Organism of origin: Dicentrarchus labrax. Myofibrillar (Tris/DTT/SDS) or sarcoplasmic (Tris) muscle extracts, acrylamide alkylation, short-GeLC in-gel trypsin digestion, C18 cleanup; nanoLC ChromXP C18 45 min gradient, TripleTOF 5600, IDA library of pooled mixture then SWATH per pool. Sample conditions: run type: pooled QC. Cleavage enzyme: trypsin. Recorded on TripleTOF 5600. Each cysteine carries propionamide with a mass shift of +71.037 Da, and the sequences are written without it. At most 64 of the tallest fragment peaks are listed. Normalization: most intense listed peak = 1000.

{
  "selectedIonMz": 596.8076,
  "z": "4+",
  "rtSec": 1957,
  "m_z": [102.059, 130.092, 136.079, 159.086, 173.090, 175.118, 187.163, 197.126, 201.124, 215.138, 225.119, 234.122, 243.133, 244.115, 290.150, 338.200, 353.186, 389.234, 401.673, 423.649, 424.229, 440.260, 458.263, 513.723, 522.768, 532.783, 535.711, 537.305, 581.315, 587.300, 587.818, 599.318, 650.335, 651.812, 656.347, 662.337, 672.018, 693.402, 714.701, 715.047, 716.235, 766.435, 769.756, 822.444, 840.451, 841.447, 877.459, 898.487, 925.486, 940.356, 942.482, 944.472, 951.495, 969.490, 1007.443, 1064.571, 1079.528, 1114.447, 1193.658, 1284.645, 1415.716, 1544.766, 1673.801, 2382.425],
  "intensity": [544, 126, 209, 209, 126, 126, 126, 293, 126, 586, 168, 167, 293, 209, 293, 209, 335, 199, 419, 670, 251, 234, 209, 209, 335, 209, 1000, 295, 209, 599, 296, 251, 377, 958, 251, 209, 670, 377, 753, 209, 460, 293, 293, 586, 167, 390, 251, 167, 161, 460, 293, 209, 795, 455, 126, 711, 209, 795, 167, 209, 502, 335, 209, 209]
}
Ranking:
1. ELQARIEELEEELEAERAAR: low
2. ELQARIEELEEEIEAERAAR: low
Neutral mass: 2383.201 Da
Peak identities (first sequence):
651.812 y11(2+)
951.495 b8-H2O
714.701 y18(3+)
1064.571 b9-H2O
672.018 y17(3+)
587.300 y10(2+)
215.138 a2
822.444 b7-H2O
1415.716 y12
969.490 b8
693.402 b6-H2O
353.186 b3-H2O
522.768 y9(2+)
1544.766 y13
243.133 b2
656.347 y6-NH3
458.263 y8(2+)
532.783 b9-H2O(2+)
581.315 b5-NH3
662.337 b11-NH3(2+)
1673.801 y14
225.119 b2-H2O
840.451 b7
898.487 y8-NH3
175.118 y1